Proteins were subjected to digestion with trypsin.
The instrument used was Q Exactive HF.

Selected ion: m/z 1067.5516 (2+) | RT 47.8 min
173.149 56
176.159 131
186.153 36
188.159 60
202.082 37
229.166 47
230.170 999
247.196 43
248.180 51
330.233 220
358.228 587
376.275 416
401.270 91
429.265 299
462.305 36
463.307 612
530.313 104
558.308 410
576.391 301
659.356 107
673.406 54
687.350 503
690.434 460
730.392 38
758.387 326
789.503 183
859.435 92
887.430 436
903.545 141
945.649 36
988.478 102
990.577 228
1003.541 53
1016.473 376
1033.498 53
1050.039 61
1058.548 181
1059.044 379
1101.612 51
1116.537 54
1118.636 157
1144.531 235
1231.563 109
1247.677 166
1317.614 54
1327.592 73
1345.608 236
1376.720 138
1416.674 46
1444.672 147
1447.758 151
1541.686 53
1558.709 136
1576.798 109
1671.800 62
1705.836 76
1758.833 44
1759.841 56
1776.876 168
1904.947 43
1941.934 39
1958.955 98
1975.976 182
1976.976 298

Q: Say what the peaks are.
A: 376.275 (y1) | 463.307 (y2) | 576.391 (y3) | 690.434 (y4) | 789.503 (y5) | 903.545 (y6) | 990.577 (y7) | 1118.636 (y8) | 1247.677 (y9) | 1376.720 (y10) | 1447.758 (y11) | 1576.798 (y12) | 1705.836 (y13) | 1776.876 (y14) | 358.228 (b1) | 429.265 (b2) | 558.308 (b3) | 687.350 (b4) | 758.387 (b5) | 887.430 (b6) | 1016.473 (b7) | 1144.531 (b8) | 1231.563 (b9) | 1345.608 (b10) | 1444.672 (b11) | 1558.709 (b12) | 1671.800 (b13) | 1758.833 (b14) | 673.406 (y4-NH3) | 1101.612 (y8-NH3) | 1759.841 (y14-NH3) | 1327.592 (b10-H2O) | 1541.686 (b12-NH3) | 330.233 (a1) | 401.270 (a2) | 530.313 (a3) | 659.356 (a4) | 730.392 (a5) | 859.435 (a6) | 988.478 (a7) | 1116.537 (a8) | 1317.614 (a10) | 1416.674 (a11) | 1058.548 (prec-H2O++) | 1059.044 (prec-NH3++) | 202.082 (int(SN)) | 230.170 (whole tag)

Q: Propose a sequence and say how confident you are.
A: {"[+229.1629]-QAEEAEEQSNVNLSK[+229.1629]": "very strong"}

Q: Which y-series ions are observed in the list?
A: y1, y2, y3, y4, y5, y6, y7, y8, y9, y10, y11, y12, y13 and y14.

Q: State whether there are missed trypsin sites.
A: Missed cleavages: none.